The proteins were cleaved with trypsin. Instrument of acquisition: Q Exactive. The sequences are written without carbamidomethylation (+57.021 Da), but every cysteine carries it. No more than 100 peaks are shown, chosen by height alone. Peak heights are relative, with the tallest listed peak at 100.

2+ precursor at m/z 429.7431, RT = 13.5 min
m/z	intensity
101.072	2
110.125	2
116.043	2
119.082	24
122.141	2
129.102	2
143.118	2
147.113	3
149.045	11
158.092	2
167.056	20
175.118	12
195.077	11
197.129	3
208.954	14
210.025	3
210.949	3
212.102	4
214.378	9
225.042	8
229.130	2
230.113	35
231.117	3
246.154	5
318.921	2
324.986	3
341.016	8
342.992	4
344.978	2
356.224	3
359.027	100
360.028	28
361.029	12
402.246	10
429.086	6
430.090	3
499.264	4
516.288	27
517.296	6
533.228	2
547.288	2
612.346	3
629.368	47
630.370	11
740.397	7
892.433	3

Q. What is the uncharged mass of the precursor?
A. The neutral mass is 857.472 Da, from (m/z − 1.00728) × 2.

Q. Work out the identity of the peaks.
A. 175.118: y1 +R, 246.154: y2 +A, 402.246: y4 +GV, 516.288: y5 +N, 629.368: y6 +I, 230.113: b2 +TQ, 158.092: y1-NH3, 229.130: y2-NH3, 499.264: y5-NH3, 612.346: y6-NH3, 740.397: y7-NH3, 212.102: b2-H2O, 101.072: imm Q, 231.117: b2 isotope, 517.296: y5 isotope, 630.370: y6 isotope

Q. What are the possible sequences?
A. TQINGVAR, 0.99

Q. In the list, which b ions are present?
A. b2.

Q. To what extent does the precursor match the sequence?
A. That is an error of -0.3 ppm, since the calculated m/z is 429.7432.

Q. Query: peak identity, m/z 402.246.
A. The annotation at m/z 402.246 is y4, which stands for the last 4 residues (GVAR), charge 1+.